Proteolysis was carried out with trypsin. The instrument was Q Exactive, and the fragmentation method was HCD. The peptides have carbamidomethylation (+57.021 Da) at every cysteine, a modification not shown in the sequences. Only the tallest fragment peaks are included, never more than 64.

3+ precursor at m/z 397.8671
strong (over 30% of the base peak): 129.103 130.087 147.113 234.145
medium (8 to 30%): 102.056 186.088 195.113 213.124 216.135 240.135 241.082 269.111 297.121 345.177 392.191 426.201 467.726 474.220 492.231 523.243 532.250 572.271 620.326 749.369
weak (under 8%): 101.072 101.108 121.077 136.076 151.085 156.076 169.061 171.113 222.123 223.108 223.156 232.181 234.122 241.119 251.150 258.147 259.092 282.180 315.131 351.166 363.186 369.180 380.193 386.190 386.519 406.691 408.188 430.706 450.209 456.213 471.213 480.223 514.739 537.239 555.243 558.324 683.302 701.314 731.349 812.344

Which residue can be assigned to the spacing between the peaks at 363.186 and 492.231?
Between the peaks lies a gap of 129.045, matching glutamate (E), for which the residue mass is 129.043.

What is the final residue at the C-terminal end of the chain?
Lysine, symbol K.

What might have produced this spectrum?
KEGQEKEESK [99%]

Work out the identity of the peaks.
y1 = 147.113, y2 = 234.145, y3 = 363.186, y4 = 492.231, y5 = 620.326, y6 = 749.369, y8^2 = 467.726, y9^2 = 532.250, b2 = 258.147, b5 = 572.271, b9^2 = 523.243, y1-H2O = 129.103, y1-NH3 = 130.087, y2-H2O = 216.135, y3-H2O = 345.177, y4-H2O = 474.220, y7-NH3^2 = 430.706, b2-H2O = 240.135, b2-NH3 = 241.119, b4-NH3 = 426.201, b5-NH3 = 555.243, b7-NH3^2 = 406.691, b8-NH3^2 = 471.213, a1 = 101.108, p-NH3^3 = 392.191, int. GQ = 186.088, int. EE-H2O = 241.082, int. EE = 259.092, int. EGQ-H2O = 297.121, int. EGQ = 315.131, imm. Q = 101.072, imm. E = 102.056

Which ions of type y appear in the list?
y1, y2, y3, y4, y5, y6, y8 and y9.